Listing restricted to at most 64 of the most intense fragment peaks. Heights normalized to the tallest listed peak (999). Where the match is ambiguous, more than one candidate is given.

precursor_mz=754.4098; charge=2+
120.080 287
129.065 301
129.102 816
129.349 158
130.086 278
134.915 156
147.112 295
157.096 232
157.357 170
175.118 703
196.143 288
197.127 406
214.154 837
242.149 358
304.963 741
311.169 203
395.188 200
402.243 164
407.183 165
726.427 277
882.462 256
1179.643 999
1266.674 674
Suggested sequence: QISPSLETHLVQR
Probability: 0.90
Competing matches: none in contention
Molecular formula: C65H110N20O21
Order taken from the database: Q1-I2, P4-L10, V11-Q12
Ions assigned:
ion	m/z
y1	175.118
a2	214.154
b2	242.149
b3-H2O	311.169
y3	402.243
y10	1179.643
y11	1266.674

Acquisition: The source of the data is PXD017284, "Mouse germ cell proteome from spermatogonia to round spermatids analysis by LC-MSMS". Biological source: Mus musculus. Sample conditions: material: male germ cells; fraction: fraction 3. Digestion was done with trypsin. MS/MS on Q Exactive HF, fragmentation by HCD.